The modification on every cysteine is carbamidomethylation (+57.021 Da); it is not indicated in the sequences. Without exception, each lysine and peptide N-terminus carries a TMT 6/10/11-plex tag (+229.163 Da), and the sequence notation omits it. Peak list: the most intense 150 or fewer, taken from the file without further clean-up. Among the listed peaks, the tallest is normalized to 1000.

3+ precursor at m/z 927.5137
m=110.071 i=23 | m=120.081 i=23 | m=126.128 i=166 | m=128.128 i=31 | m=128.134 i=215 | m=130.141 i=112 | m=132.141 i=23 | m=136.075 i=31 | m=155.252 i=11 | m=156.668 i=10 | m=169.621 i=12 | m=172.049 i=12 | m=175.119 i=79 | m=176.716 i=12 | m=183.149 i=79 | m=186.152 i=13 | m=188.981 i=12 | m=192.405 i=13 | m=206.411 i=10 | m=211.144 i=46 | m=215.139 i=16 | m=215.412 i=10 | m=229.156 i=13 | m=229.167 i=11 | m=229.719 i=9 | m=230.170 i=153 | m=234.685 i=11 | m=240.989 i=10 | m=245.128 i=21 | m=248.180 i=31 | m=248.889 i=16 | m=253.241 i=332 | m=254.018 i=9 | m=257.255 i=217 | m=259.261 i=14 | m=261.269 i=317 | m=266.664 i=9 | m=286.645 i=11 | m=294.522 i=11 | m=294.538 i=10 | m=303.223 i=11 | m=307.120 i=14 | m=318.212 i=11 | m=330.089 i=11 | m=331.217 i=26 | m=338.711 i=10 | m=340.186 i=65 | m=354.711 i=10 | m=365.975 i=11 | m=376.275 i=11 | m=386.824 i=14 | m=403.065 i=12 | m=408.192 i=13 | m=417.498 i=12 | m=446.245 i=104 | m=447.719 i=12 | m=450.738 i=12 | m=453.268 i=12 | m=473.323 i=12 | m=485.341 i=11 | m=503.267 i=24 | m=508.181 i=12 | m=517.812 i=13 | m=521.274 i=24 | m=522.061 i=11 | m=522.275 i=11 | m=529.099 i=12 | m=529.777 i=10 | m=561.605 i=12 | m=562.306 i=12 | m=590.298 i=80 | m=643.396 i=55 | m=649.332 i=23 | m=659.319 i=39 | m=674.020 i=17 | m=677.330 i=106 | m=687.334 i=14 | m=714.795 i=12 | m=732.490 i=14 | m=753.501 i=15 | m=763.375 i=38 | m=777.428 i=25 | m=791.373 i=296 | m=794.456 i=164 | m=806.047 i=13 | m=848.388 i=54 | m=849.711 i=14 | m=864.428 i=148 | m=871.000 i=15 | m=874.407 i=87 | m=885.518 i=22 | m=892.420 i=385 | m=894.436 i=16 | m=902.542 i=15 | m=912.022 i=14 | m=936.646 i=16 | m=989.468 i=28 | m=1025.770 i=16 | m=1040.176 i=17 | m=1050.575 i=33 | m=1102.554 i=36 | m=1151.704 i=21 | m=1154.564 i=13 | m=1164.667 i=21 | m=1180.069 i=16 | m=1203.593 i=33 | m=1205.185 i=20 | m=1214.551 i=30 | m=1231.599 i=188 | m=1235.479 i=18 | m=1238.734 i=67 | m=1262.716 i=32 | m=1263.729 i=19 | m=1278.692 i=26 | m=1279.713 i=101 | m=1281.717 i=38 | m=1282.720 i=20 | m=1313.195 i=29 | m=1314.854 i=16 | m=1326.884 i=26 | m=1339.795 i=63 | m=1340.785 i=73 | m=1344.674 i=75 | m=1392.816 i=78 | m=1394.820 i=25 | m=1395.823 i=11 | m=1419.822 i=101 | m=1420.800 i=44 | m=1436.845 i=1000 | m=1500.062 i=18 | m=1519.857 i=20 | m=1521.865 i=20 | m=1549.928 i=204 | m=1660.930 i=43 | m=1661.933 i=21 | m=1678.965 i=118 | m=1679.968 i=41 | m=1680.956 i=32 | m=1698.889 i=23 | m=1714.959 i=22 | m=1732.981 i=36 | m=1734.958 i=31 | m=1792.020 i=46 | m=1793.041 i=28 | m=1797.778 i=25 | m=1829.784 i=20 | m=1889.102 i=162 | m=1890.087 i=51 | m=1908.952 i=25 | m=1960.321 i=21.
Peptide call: TDGSSNTPIELPTSKPFYLVR - secure, 99%
Modifications: only the fixed ones
Chemical formula: C120[13C]8H204N28[15N]2O38
Theoretical neutral mass: 2779.5162 Da
Mass error: +1.1 ppm
Observed mass: 2779.519 Da
Ion assignments: 120.08: immonium F, 126.13: reporter, 128.13: reporter, 128.13: reporter, 130.14: reporter, 136.08: immonium Y, 175.12: y(1), 183.15: int PI-CO, 211.14: int PI, 230.17: cleaved tag, 245.13: int PF, 303.22: a(1), 331.22: b(1), 340.19: int PIE, 408.19: int PFY, 446.25: b(2), 453.27: int PIEL, 503.27: b(3), 521.27: int PFYL, 522.28: int PFYL iso1, 562.31: a(4), 590.30: b(4), 643.40: int PTSK, 649.33: a(5), 659.32: b(5)-H2O, 677.33: b(5), 763.38: a(6), 777.43: y(6)-NH3, 791.37: b(6), 794.46: y(6), 864.43: a(7), 874.41: b(7)-H2O, 892.42: b(7), 989.47: b(8), 1102.55: b(9), 1151.70: y(7), 1231.60: b(10), 1238.73: y(8), 1339.80: y(9), 1344.67: b(11), 1419.82: y(10)-NH3, 1436.85: y(10), 1549.93: y(11), 1678.97: y(12), 1679.97: y(12) iso1, 1889.10: y(14)

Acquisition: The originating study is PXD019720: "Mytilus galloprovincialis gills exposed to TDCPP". Organism: Mytilus galloprovincialis. Digestion: trypsin. The peptides were measured on LTQ Orbitrap Elite.